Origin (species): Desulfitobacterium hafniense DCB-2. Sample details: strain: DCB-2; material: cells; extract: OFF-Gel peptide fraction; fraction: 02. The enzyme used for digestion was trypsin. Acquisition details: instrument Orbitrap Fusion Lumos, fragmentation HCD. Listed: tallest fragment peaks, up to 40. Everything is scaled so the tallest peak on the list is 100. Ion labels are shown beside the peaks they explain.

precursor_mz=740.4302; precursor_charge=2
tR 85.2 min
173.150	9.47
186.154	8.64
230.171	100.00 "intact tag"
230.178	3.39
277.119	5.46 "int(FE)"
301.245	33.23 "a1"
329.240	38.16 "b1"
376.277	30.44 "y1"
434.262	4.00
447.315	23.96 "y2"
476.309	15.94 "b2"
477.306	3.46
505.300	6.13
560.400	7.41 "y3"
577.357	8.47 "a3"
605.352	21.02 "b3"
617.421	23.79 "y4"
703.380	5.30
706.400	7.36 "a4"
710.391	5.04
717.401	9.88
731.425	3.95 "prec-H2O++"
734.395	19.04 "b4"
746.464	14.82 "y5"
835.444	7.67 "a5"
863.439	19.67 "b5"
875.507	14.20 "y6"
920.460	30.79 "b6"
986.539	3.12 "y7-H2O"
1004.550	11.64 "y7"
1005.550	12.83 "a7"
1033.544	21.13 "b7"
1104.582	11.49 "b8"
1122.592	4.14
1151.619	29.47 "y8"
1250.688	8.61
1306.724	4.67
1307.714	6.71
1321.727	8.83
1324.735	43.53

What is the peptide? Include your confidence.
(+229.16)-VFEEEGLAK(+229.16) (prob. 0.99)

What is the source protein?
Citryl-CoA lyase (Dhaf_3086, B8G048), residues 250 to 258.